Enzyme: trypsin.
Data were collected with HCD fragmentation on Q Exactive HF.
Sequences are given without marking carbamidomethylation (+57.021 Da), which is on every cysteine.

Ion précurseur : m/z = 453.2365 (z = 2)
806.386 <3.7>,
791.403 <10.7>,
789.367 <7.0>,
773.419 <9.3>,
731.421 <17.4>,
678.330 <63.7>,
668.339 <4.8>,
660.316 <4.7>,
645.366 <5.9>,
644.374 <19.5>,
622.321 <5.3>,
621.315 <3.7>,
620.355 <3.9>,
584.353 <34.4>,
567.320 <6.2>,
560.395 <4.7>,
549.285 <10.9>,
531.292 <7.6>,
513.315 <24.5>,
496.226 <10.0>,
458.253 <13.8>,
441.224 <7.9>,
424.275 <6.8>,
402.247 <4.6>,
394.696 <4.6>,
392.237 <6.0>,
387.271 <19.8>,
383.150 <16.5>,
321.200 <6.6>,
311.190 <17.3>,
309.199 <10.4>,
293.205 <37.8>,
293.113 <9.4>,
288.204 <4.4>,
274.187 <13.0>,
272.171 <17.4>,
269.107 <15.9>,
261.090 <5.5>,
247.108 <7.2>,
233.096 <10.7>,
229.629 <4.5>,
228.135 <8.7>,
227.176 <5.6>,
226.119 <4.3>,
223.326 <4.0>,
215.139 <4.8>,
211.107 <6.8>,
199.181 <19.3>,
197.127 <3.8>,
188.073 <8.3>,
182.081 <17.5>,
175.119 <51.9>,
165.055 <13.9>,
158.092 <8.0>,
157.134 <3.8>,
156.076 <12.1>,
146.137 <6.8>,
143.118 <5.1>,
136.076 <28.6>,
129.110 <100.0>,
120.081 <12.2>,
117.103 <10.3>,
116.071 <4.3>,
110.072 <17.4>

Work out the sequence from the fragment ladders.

For precursor m/z 453.2365 and charge 2+: neutral mass 904.458 Da.

The y ladder begins at 19.018 (water plus a proton) and is read from the C-terminus:
y1 175.119: +156.101 = R
y3 458.253: +283.134 = a mass that would fit P + W
y4 621.315: +163.062 = Y
y5 678.330: +57.015 = G
y6 806.386: +128.056 = Q
Going from the last y ion to the whole peptide (MH+): 99.08 = V

Putting the steps together: VQGY[283.134]R. This is not a full sequence.

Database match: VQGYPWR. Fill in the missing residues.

283.134: PW, 283.132 by calculation
Whole peptide: calculated 904.456 Da, measured 904.458.

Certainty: near certain, 99%
Assigned peaks: 678.33: y5; 175.12: y1; 136.08: immonium Y; 458.25: y3; 228.14: b2; 158.09: y1-NH3; 441.22: y3-NH3; 789.37: y6-NH3; 211.11: b2-NH3; 806.39: y6; 621.32: y4